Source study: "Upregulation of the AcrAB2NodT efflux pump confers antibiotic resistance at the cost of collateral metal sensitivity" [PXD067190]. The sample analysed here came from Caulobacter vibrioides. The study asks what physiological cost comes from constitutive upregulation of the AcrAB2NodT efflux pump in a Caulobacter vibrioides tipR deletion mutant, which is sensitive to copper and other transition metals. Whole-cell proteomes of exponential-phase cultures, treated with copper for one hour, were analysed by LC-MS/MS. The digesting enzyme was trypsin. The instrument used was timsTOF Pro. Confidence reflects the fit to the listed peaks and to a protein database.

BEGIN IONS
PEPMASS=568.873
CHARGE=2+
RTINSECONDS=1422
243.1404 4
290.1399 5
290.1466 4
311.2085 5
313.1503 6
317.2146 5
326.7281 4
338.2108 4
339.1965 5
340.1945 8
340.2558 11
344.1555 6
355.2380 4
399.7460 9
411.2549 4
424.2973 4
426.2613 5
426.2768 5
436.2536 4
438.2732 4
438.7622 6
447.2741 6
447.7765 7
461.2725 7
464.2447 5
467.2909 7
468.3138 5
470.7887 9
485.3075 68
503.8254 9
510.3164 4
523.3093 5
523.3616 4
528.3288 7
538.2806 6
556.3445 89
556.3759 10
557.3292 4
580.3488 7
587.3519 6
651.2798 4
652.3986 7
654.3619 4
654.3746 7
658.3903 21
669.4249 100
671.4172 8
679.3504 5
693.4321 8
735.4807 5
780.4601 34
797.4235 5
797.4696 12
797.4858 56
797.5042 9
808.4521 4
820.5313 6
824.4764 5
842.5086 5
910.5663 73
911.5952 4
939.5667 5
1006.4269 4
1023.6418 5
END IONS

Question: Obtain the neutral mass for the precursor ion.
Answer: Multiplying (m/z − 1.00728) by 2 gives a neutral mass of 1135.731 Da.

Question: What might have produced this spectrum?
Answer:
1. LILQIAPAVAK [0.99]

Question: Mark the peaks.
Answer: 317.2146 -> y3, 340.2558 -> b3, 447.2741 -> y9-17^2, 447.7765 -> y9-17^2 isotope, 468.3138 -> b4, 485.3075 -> y5, 503.8254 -> y10-17^2, 556.3445 -> y6, 652.3986 -> y7-17, 669.4249 -> y7, 780.4601 -> y8-17, 797.4858 -> y8, 820.5313 -> b8, 910.5663 -> y9, 1023.6418 -> y10